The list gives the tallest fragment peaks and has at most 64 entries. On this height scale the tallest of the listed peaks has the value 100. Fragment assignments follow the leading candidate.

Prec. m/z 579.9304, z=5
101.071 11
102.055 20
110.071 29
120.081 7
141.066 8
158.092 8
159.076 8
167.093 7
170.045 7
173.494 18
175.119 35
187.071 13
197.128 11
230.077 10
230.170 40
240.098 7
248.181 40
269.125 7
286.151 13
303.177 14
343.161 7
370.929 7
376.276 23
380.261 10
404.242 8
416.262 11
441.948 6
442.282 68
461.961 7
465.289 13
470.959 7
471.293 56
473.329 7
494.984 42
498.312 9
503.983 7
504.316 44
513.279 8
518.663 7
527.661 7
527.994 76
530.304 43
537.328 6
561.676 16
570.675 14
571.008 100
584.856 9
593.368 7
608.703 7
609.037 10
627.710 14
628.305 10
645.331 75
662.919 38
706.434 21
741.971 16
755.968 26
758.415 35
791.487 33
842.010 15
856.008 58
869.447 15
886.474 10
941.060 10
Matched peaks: 571.01: b9^3 | 527.99: b8^3 | 645.33: y5 | 442.28: b5^3 | 856.01: b9^2 | 471.29: b6^3 | 504.32: b7^3 | 530.30: y4 | 230.17: whole tag | 662.92: b5^2 | 758.42: y6 | 175.12: y1 | 791.49: b8^2 | 110.07: imm H | 755.97: b7^2 | 706.43: b6^2 | 102.06: imm E | 869.45: y7-17 | 627.71: b11^3 | 303.18: y2 | 286.15: y2-17 | 187.07: int. AD | 101.07: imm Q | 416.26: y3 | 941.06: b11^2 | 230.08: int. DN | 609.04: b10^3 13C | 886.47: y7 | 628.31: y5-17 | 380.26: b3^3 | 513.28: y4-17 | 158.09: y1-17 | 159.08: int. AD-28 | 608.70: b10^3 | 343.16: int. IDN
Match: (tmt)-K(tmt)K(tmt)H(cam)ADSVAELGEQIDNLQR, 85%
Elemental formula: C116[13C]12H214N33[15N]3O39
Monoisotopic mass: 2894.6183 Da
Error: -0.9 ppm
Explained intensity: 74%
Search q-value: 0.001
Neutral mass: 2894.616 Da
Order not shown by the fragments: K1-H3, A4-D5

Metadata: Sample species: Sus scrofa domesticus. Sample conditions: strain: Large White; material: myocardial tissue. Digest: trypsin. Spectra from Orbitrap Fusion, fragmentation method HCD.